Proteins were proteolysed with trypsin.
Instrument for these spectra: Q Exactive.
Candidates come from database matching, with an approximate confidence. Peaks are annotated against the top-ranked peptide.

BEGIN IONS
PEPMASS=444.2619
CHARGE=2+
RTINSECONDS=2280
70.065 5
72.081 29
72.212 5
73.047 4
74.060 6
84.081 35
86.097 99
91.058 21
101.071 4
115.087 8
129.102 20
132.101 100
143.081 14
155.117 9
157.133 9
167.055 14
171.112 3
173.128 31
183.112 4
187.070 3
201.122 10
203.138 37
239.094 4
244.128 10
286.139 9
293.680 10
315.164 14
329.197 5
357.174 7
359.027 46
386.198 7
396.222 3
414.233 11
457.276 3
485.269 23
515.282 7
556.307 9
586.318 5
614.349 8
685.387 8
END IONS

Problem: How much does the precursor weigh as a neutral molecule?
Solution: 886.509 Da, i.e. (m/z − 1.00728) × 2.

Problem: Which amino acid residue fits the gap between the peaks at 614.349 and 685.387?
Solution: Between the peaks lies a gap of 71.038, matching alanine (A), for which the residue mass is 71.037.

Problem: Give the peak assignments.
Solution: 132.101 y1 +L | 203.138 y2 +A | 201.122 b2 +TV | 515.282 b5 +KDA | 614.349 b6 +V | 685.387 b7 +A | 183.112 b2-H2O | 74.060 a1 | 173.128 a2 | 115.087 internal AA-CO | 143.081 internal AA | 171.112 internal AV | 187.070 internal DA | 244.128 internal KD | 286.139 internal DAV | 315.164 internal KDA | 357.174 internal DAVA | 414.233 internal VKDA | 72.081 V immonium | 84.081 K-NH3 immonium | 86.097 L/I immonium

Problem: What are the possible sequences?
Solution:
1) TVKDAVAAL 0.99

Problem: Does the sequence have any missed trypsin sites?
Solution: 1, after K3.